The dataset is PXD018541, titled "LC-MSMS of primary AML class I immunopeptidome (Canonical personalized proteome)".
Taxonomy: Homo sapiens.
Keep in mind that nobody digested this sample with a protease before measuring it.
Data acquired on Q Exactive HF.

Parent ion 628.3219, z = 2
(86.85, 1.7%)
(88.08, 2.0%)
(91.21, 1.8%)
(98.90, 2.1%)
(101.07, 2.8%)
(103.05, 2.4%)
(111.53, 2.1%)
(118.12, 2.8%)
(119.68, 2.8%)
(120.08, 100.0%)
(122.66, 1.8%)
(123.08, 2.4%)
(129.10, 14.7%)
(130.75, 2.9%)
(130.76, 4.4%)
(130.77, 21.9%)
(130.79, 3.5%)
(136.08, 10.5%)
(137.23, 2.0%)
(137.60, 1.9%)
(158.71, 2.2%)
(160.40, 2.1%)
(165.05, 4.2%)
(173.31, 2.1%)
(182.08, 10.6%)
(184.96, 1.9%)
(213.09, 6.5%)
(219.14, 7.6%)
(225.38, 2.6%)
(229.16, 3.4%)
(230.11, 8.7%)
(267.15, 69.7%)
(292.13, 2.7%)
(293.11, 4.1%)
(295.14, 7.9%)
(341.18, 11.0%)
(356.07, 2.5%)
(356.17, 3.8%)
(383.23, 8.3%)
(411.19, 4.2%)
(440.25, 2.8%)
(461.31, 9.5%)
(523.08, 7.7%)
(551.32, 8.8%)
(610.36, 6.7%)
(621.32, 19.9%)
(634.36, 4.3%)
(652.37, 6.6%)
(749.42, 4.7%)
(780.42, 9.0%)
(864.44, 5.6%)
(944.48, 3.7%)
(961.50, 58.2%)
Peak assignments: y1 (182.08); y3 (411.19); y5 (621.32); y6 (749.42); y7 (864.44); y8 (961.50); b2 (295.14); y2-H2O (292.13); y2-NH3 (293.11); y8-NH3 (944.48); a2 (267.15); internal PD (213.09); internal TQ (230.11); internal PDK (341.18); internal PITQ (440.25); internal PDKPI (551.32); internal PDKPIT (652.37); imm(Q) (101.07); imm(F) (120.08); imm(Y) (136.08)
Shortlist:
  FFPDKPITQY - 0.99
Mods: none | Formula: C62H86N12O16 | Bonds covered: 6 of 9 | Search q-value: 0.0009 | Taxon: Homo sapiens